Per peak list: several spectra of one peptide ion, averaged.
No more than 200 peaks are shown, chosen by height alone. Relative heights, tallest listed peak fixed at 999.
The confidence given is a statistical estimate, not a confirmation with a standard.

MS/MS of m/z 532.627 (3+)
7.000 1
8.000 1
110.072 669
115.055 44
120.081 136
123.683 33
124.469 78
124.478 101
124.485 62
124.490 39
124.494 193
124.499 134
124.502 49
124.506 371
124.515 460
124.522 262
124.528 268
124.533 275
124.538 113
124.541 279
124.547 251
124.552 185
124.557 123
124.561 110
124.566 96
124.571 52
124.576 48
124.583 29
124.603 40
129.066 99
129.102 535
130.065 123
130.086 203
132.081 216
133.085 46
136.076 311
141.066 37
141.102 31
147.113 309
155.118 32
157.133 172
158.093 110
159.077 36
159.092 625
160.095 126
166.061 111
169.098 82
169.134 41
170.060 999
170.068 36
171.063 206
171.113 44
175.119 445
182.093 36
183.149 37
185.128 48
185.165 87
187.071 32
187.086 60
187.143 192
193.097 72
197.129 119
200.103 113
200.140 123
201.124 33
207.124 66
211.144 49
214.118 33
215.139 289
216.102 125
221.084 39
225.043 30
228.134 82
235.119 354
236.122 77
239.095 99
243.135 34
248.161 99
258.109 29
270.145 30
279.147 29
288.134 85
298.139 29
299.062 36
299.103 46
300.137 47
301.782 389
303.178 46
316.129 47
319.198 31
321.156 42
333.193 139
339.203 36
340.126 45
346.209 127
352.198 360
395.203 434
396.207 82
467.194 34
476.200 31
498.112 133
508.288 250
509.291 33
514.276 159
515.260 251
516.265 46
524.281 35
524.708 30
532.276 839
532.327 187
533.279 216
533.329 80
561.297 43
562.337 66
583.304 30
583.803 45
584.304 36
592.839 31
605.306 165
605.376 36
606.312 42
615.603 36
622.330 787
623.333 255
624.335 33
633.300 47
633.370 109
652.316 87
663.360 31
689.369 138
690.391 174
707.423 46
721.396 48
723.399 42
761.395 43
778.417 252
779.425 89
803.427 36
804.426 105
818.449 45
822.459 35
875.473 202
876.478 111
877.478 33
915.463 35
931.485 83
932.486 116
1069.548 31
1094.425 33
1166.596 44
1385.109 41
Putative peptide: TIHPLAGQGVNLGYR, probability 99%
Modified residues: none; Theoretical neutral mass: 1594.8580 Da; Intensity explained: 30%; Species: Escherichia coli
Labelled peaks: y5 at 622.33, imm. H at 110.07, y1 at 175.12, y3 at 395.20, b3 at 352.20, imm. Y at 136.08, b2 at 215.14, y5 isotope at 623.33, y7 at 778.42, y4 at 508.29, b9 at 875.47, a2 at 187.14, b7 at 690.39, y5-NH3 at 605.31, b2-H2O at 197.13, b9 isotope at 876.48, y1-NH3 at 158.09, b6 at 633.37, y7 isotope at 779.43, y3 isotope at 396.21, b5 at 562.34, y6 at 721.40, b8 at 818.45, y7-NH3 at 761.40, y2-NH3 at 321.16, y5-NH3 isotope at 606.31, a6 at 605.38, internal PLAG at 339.20, internal PLAGQG at 524.28, y5 2nd isotope at 624.34, b9 2nd isotope at 877.48, y4 isotope at 509.29

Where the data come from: The sample was taken from Escherichia coli. Ion dissociation was performed by HCD.